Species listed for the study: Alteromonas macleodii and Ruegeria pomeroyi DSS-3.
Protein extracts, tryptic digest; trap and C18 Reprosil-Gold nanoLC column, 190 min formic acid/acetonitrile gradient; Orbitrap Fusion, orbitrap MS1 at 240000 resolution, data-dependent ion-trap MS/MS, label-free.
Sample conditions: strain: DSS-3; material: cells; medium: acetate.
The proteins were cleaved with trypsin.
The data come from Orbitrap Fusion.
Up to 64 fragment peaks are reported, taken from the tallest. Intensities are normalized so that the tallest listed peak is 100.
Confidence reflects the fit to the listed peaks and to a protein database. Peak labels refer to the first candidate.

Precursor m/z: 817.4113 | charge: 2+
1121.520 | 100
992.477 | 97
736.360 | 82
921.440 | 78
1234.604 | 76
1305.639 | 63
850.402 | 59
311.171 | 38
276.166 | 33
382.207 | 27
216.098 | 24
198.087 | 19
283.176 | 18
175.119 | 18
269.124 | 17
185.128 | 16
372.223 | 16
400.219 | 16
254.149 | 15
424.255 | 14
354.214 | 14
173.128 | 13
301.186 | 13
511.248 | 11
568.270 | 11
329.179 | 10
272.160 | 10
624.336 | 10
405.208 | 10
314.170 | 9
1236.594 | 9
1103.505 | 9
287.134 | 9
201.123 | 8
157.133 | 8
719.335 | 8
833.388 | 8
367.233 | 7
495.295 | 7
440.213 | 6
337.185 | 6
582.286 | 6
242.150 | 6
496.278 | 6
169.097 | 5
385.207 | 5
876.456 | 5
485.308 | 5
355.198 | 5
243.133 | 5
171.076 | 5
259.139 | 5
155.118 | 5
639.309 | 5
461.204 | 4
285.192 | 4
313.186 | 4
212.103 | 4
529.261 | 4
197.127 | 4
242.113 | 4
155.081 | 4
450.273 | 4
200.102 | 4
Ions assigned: 175.119 = y1 +R | 276.166 = y2 +T | 405.208 = y3 +E | 568.270 = y4 +Y | 639.309 = y5 +A | 736.360 = y6 +P | 850.402 = y7 +N | 921.440 = y8 +A | 992.477 = y9 +A | 1121.520 = y10 +E | 1234.604 = y11 +L | 1305.639 = y12 +A | 216.098 = b3 +GAS | 329.179 = b4 +I | 400.219 = b5 +A | 259.139 = y2-NH3 | 719.335 = y6-NH3 | 1103.505 = y10-H2O | 198.087 = b3-H2O | 311.171 = b4-H2O | 382.207 = b5-H2O | 495.295 = b6-H2O | 624.336 = b7-H2O | 301.186 = a4 | 372.223 = a5 | 157.133 = internal IA-CO | 169.097 = internal PA | 173.128 = internal SI-CO | 185.128 = internal IA | 201.123 = internal SI | 212.103 = internal NP | 243.133 = internal LE | 254.149 = internal ASI-H2O | 272.160 = internal ASI | 314.170 = internal ALE | 385.207 = internal ALEA | 461.204 = internal PAYE
Assignment: GASIALEAANPAYETR (confidence 99%)
Modifications: none
Formula: C70H112N20O25
Theoretical neutral mass: 1632.8107 Da
Precursor error: -1.7 ppm
Intensity explained: 83%
Backbone bonds with an ion: 13 of 15
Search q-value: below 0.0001
Protein match: LexA repressor (lexA, Q5LRH4)
Organism: Ruegeria pomeroyi
Precursor neutral mass: 1632.808 Da
Residues the ladder does not order: G1-S3